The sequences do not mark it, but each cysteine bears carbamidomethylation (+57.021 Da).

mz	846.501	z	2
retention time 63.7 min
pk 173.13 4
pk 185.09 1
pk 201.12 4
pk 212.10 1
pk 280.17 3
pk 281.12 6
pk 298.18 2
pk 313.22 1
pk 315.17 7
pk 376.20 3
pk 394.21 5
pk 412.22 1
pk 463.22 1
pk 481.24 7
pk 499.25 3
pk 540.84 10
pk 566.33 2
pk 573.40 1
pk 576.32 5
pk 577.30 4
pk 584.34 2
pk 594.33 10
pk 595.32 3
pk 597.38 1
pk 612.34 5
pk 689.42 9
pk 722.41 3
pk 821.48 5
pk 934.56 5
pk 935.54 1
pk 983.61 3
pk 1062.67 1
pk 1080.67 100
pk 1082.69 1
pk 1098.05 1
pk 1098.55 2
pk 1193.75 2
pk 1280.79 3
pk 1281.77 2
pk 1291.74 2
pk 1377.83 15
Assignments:
m/z 173.13: a2
m/z 185.09: int. PS
m/z 201.12: b2
m/z 212.10: int. NP
m/z 280.17: int. PSI-H2O
m/z 298.18: int. PSI
m/z 315.17: b3
m/z 394.21: b4-H2O
m/z 412.22: b4
m/z 481.24: b5-H2O
m/z 499.25: b5
m/z 540.84: y10++
m/z 573.40: y5
m/z 584.34: a6
m/z 594.33: b6-H2O
m/z 597.38: y11++
m/z 612.34: b6
m/z 689.42: y13++
m/z 983.61: y9
m/z 1062.67: y10-H2O
m/z 1080.67: y10
m/z 1193.75: y11
m/z 1280.79: y12
m/z 1377.83: y13
Best candidate: SINPSIPPALETIVLK - fairly high, 90%
Modified residues: none | Calculated monoisotopic mass: 1690.9869 Da | Protein: non-specific serine/threonine protein kinase (pknB1, A0A0D8FTE6) | Protein positions: 236-251 | Precursor neutral mass: 1690.987 Da | Order not shown by the fragments: S1-I2, P8-E11, T12-K16

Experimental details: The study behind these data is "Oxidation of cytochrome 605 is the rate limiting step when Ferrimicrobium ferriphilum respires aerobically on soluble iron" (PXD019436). The biological material was derived from Ferrimicrobium acidiphilum DSM 19497. Experimental condition: strain: DSM 19497; material: cells. Digestion of the proteins employed trypsin. Tandem mass spectra were obtained on Orbitrap Fusion by means of HCD fragmentation.